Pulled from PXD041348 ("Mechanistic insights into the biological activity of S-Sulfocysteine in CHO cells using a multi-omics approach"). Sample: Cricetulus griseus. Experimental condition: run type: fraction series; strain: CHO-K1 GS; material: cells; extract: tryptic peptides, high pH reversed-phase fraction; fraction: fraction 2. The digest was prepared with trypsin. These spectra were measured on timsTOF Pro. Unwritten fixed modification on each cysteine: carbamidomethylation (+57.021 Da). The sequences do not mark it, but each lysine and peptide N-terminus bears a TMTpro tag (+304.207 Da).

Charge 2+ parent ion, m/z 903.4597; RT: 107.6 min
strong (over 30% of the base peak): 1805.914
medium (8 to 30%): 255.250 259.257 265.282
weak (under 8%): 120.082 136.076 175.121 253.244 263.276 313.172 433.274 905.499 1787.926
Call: QPDFQQYSGYLR - possible, 60%; else something unlisted - possible, 40%
Interpreted peaks:
ion	m/z
F immonium	120.082
Y immonium	136.076
y1	175.121
b1	433.274
prec	1805.914